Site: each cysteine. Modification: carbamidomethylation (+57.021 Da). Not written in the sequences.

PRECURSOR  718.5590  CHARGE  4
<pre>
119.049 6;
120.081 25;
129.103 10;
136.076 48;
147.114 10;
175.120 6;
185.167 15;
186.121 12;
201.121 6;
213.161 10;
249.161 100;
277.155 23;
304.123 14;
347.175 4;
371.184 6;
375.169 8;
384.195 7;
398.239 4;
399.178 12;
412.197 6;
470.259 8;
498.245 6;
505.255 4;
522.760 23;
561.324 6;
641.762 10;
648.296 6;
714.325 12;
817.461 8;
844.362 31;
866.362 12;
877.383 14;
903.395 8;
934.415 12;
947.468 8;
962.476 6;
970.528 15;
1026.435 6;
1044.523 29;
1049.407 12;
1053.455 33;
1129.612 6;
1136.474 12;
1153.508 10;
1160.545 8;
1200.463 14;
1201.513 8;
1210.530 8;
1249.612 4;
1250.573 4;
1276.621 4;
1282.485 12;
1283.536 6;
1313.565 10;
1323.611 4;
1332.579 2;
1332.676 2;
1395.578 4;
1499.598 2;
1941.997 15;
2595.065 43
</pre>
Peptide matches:
1. YIFGGHVSEYM(ox)EELM(ox)DDDEEKFR: 0.90
Modified residues: oxidation on M11 and oxidation on M15
Molecular formula: C125H179N29O45S2
Backbone bonds with an ion: 9 of 22
Neutral mass: 2870.207 Da
Labelled peaks: [(120.081, "immonium F"), (136.076, "immonium Y"), (175.120, "y1"), (249.161, "a2"), (277.155, "b2"), (399.178, "int FGGH"), (412.197, "y6²⁺"), (561.324, "y4-H2O"), (903.395, "y22³⁺"), (1049.407, "y16²⁺"), (1053.455, "y8"), (1153.508, "b10"), (1200.463, "y9"), (1313.565, "y10"), (2595.065, "y21")]

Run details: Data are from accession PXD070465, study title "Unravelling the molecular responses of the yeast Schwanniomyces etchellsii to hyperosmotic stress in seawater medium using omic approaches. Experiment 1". Sample conditions: organism: Schwanniomyces etchellsii; strain: CECT 11406; material: yeast cells. For digestion, trypsin was used. The mass spectrometer was TripleTOF 6600+.